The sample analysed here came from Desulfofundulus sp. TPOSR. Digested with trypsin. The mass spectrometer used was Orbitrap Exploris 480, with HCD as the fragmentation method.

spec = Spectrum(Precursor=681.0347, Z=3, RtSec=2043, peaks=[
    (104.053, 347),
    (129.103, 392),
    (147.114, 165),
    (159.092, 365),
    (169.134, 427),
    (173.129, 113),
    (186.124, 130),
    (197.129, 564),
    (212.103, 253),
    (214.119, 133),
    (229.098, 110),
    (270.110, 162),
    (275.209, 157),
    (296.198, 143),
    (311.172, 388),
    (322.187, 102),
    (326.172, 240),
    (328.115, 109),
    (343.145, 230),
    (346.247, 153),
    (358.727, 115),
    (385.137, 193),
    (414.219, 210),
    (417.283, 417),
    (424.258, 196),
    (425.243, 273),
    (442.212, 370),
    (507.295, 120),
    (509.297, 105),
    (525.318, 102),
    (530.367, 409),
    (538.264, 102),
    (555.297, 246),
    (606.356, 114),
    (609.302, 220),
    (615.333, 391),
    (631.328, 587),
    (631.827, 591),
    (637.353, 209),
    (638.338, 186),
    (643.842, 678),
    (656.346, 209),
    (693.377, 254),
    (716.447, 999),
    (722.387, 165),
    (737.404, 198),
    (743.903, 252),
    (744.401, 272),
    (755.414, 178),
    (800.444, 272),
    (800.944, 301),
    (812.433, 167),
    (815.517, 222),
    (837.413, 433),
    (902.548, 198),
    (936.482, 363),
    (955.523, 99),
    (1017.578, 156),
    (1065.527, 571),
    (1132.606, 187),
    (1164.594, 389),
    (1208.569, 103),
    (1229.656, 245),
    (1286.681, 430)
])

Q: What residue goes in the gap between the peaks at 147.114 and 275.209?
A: The separation is 128.095, consistent with lysine (K) at residue mass 128.095.

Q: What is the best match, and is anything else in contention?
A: MPNVITVGPDDSVWLAAKK (firm)

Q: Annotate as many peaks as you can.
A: 104.053 (M immonium) | 129.103 (y1-18) | 147.114 (y1) | 159.092 (W immonium) | 186.124 (int(NV-28)) | 212.103 (int(PN)) | 214.119 (int(NV)) | 270.110 (int(GPD)) | 275.209 (y2) | 311.172 (int(PNV)) | 328.115 (int(PDD)) | 343.145 (b3) | 346.247 (y3) | 358.727 (y6^2) | 385.137 (int(GPDD)) | 414.219 (a4) | 417.283 (y4) | 424.258 (int(PNVI)) | 442.212 (b4) | 509.297 (y9^2) | 530.367 (y5) | 555.297 (b5) | 615.333 (y11^2) | 637.353 (y18^3) | 638.338 (b6-18) | 643.842 (y12^2) | 656.346 (b6) | 693.377 (y13^2) | 716.447 (y6) | 737.404 (b7-18) | 743.903 (y14^2) | 744.401 (y14^2 iso1) | 755.414 (b7) | 800.444 (y15^2) | 800.944 (y15^2 iso1) | 812.433 (b8) | 815.517 (y7) | 902.548 (y8) | 955.523 (y18^2) | 1017.578 (y9) | 1132.606 (y10) | 1208.569 (b12-18) | 1229.656 (y11) | 1286.681 (y12)
Probable second peptide in the scan: VPVEVDIASEFR, charge 2, m/z 680.86; its peaks: 197.129 (b2) | 296.198 (b3) | 322.187 (y2) | 425.243 (b4) | 538.264 (y4) | 609.302 (y5) | 722.387 (y6) | 837.413 (y7) | 936.482 (y8) | 1065.527 (y9) | 1164.594 (y10)